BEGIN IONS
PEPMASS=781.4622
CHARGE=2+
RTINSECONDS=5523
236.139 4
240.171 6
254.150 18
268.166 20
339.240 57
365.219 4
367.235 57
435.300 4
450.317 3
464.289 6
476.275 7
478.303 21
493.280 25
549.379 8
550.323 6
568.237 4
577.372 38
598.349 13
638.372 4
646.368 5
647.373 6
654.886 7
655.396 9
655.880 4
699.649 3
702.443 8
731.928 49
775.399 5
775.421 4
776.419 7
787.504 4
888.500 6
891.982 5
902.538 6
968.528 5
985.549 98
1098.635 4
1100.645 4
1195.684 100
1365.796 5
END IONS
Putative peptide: VPGLPIPIENMILR, very strong, 99%
Theoretical neutral mass: 1560.9062 Da
Share of listed intensity explained: 87%
Bonds covered: 9 of 13
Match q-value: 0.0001
Neutral mass: 1560.910 Da
Peak annotations:
* 236.139 = b3-H2O
* 254.150 = b3
* 268.166 = internal PGL
* 339.240 = a4
* 365.219 = internal PGLP
* 367.235 = b4
* 464.289 = b5
* 478.303 = internal PGLPI
* 493.280 = y8++
* 549.379 = a6
* 550.323 = internal PIPIE
* 577.372 = b6
* 598.349 = y10++
* 646.368 = y5
* 654.886 = y11++
* 731.928 = y13++
* 775.421 = y6
* 787.504 = b8
* 888.500 = y7
* 968.528 = y8-NH3
* 985.549 = y8
* 1098.635 = y9
* 1195.684 = y10
* 1365.796 = y12

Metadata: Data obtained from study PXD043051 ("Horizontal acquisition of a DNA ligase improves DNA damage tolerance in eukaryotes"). The sample was obtained from Adineta vaga. The sample: material: whole animal soluble protein extract. Cleaved with trypsin. Recorded on timsTOF Pro.